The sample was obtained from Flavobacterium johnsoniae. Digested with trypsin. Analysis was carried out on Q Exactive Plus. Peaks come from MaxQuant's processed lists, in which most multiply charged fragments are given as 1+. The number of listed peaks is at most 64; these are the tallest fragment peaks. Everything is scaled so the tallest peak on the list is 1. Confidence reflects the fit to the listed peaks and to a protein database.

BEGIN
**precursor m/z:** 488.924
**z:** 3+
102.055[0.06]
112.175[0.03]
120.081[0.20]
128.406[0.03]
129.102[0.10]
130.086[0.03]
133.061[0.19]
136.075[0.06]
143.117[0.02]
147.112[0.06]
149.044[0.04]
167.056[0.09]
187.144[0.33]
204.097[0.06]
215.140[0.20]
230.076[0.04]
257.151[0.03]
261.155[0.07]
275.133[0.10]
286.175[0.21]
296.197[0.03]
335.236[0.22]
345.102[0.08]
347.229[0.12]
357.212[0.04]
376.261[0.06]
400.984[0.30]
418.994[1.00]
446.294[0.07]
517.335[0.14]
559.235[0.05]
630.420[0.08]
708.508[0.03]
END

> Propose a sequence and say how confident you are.
1. TINDDFELAVSLK (very high, 99%)

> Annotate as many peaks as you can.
{"immonium E": 102.06, "immonium F": 120.08, "y1-H2O": 129.10, "y1-NH3": 130.09, "y1": 147.11, "a2": 187.14, "b2": 215.14, "NDD internal": 345.10, "y3": 347.23, "y4": 446.29, "y5": 517.34, "b5": 559.24, "y6": 630.42}

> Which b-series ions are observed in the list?
b2 and b5.

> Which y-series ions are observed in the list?
y1, y3, y4, y5 and y6.

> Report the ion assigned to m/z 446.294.
m/z 446.294 is due to y4, that is, the last 4 residues (VSLK), charge 1+.

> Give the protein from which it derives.
Polyisoprenoid-binding protein YceI (SAMN05444388_102461, A0A1M5JBP9), residues 175 to 187.